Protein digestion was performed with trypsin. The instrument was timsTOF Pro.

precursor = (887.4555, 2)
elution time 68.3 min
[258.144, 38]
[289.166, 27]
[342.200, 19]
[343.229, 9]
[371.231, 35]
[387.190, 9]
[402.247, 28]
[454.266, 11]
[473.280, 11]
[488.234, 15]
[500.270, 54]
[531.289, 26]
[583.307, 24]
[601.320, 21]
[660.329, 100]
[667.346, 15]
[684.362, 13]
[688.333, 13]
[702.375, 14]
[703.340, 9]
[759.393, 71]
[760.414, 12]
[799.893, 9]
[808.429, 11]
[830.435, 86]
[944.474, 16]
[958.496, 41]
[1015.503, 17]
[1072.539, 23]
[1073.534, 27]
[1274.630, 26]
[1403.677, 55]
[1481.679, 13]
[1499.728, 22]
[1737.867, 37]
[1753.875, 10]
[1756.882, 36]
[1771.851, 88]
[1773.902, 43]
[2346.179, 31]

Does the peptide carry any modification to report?
No reportable modification.

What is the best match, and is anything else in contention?
SAVIETTNQAVEELGGR - very high

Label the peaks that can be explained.
289.166 is y3, 402.247 is y4, 531.289 is y5, 660.329 is y6, 759.393 is y7, 830.435 is y8, 958.496 is y9, 1072.539 is y10, 1274.630 is y12, 1403.677 is y13, 808.429 is y15^2, 258.144 is b3, 371.231 is b4, 500.270 is b5, 601.320 is b6, 702.375 is b7, 944.474 is b9, 1015.503 is b10, 1499.728 is y14-NH3, 799.893 is y15-NH3^2, 583.307 is b6-H2O, 684.362 is b7-H2O, 1773.902 is precursor, 342.200 is int. VIE, 1073.534 is y10 13C

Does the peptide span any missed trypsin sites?
Count: 0.